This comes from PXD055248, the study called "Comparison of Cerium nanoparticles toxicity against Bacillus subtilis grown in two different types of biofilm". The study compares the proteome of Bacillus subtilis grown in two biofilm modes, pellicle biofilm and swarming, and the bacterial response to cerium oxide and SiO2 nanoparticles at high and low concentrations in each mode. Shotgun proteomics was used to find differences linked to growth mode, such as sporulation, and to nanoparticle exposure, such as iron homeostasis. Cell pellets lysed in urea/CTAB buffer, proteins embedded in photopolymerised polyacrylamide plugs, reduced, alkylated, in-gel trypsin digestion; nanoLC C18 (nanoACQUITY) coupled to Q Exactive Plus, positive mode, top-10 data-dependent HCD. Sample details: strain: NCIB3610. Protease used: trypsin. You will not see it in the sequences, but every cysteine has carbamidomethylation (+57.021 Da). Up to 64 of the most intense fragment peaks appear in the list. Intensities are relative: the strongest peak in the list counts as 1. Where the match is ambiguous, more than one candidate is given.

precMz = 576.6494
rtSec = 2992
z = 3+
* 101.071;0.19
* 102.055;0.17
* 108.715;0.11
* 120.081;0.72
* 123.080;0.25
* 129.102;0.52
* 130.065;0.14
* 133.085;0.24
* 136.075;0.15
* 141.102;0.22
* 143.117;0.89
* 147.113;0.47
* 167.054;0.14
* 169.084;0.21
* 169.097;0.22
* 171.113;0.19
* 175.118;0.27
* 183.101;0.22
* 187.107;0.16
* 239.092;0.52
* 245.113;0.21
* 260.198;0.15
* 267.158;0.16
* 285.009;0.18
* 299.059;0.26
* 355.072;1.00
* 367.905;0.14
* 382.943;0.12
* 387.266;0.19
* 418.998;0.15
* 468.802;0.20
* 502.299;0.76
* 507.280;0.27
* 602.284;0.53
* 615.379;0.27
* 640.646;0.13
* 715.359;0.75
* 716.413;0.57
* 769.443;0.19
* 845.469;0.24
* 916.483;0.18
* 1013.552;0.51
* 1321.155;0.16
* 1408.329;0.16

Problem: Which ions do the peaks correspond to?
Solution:
mz,ion
175.12,y1
387.27,y3
502.30,y4
615.38,y5
716.41,y6
845.47,y7
1013.55,y9
507.28,y9²⁺
602.28,b5
715.36,b6
102.06,imm(E)

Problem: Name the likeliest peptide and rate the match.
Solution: KTGEWLPAETLDVIR
How sure: 99%

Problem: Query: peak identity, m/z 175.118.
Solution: Peak at m/z 175.118, assigned y1: the last residue (R), charge 1+.

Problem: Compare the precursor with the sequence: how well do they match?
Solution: Compared with the calculated m/z (576.6491), the error amounts to +0.6 ppm.

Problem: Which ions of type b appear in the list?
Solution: b5 and b6.

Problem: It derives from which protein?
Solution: Isocitrate dehydrogenase [NADP] (icd, P39126), residues 70 to 84.